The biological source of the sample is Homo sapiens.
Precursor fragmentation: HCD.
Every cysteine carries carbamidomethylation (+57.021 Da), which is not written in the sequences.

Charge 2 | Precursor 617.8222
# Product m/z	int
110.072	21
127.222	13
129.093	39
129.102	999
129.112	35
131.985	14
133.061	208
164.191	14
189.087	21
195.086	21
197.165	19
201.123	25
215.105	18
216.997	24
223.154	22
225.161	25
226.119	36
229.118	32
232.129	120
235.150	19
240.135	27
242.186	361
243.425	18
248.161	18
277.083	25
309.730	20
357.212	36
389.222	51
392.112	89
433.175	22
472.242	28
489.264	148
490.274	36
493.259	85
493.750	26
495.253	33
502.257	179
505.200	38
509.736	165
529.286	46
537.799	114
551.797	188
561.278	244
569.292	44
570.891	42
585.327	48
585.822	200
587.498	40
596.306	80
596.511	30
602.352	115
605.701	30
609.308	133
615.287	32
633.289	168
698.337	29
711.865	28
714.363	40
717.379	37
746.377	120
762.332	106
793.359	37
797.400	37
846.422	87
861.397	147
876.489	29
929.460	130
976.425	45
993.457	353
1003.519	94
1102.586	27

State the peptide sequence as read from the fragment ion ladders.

Precursor m/z = 617.8222, charge = 2+, neutral mass = 1233.630 Da.

y series, C-terminal end first, starting from the mass of water plus a proton (19.018):
y1 133.061: +114.043 = N
y2 232.129: +99.068 = V
y4 489.264: +257.135 = a gap (could be A + W, or E + K, or R + T, in either order)
y5 602.352: +113.088 = L/I
y6 717.379: +115.027 = D
y7 846.422: +129.043 = E
y8 993.457: +147.035 = M(+15.99)
From the last y ion to the intact peptide (MH+): 241.18 = a gap (could be K + L/I, in either order)

b series, read from the N-terminus, starting from a proton (1.007):
b2 242.186: +241.179 = a gap (could be K + L/I, in either order)
b3 389.222: +147.036 = M(+15.99)
b5 633.289: +244.067 = a gap (could be D + E, in either order)
b6 746.377: +113.088 = L/I
b8 1003.519: +257.142 = a gap (could be E + K, or R + T, in either order)
b9 1102.586: +99.067 = V
From the final b ion to the full peptide (MH+, water subtracted): 114.04 = N

From these steps alone: [241.179 Da]M(ox)EDL[257.142 Da]VN. Leu and Ile weigh the same, so both are written L.

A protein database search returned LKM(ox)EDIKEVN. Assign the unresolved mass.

241.179: LK, 241.179 by calculation
257.142: KE, 257.138 by calculation
The peptide's calculated mass is 1233.627 Da.

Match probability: 0.99
Fragment matches: 242.19 is b(2); 993.46 is y(8); 561.28 is y(9)++; 133.06 is y(1); 585.82 is precursor-CH4SO++; 551.80 is b(9)++; 502.26 is b(8)++; 633.29 is b(5); 489.26 is y(4); 609.31 is precursor-NH3++; 929.46 is y(8)-CH4SO; 232.13 is y(2); 746.38 is b(6); 602.35 is y(5); 1003.52 is b(8); 392.11 is int M(ox)ED; 846.42 is y(7); 493.26 is b(8)-H2O++; 389.22 is b(3); 585.33 is y(5)-NH3; 976.43 is y(8)-NH3; 569.29 is b(5)-CH4SO; 505.20 is int M(ox)EDI; 717.38 is y(6); 357.21 is int DIK; 229.12 is int DI; 615.29 is b(5)-H2O; 472.24 is y(4)-NH3; 1102.59 is b(9); 493.75 is b(8)-NH3++; 225.16 is b(2)-NH3; 201.12 is int DI-CO; 215.11 is y(2)-NH3